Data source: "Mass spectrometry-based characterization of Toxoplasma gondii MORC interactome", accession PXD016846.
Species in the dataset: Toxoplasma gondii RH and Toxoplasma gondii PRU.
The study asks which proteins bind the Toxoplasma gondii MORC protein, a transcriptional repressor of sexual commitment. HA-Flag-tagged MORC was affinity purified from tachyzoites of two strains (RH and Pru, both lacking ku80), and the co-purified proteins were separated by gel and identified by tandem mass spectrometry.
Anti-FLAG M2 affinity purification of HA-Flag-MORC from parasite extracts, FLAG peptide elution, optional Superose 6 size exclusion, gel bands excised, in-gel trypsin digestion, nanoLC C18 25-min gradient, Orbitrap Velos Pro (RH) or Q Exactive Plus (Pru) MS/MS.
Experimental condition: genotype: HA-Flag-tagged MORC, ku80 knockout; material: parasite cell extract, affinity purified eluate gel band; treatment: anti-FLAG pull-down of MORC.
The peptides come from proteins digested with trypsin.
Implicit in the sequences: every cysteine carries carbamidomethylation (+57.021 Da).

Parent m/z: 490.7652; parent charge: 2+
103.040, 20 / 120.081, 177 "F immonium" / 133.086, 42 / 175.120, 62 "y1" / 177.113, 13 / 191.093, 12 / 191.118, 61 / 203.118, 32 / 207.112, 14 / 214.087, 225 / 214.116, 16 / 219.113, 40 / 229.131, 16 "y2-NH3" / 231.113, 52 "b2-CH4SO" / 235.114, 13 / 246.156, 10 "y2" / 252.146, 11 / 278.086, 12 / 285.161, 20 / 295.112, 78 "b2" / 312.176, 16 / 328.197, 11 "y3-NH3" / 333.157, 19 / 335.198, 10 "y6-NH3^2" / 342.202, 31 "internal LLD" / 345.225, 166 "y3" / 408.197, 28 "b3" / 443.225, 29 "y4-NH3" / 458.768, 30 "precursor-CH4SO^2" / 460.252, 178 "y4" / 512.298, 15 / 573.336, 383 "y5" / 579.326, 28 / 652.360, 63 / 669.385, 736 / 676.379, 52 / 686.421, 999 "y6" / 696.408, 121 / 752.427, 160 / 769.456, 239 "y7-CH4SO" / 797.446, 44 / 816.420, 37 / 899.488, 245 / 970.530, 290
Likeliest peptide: FM(+15.99)LLDVAR
Chance of being right: 99%
Modified residues: oxidation on M2
Elemental formula: C44H73N11O12S
Calculated monoisotopic mass: 979.5161 Da
Mass error: -0.2 ppm
Cleavages seen: 6 of 7
Observed mass: 979.516 Da
Residues whose order the peaks leave open: F1-M2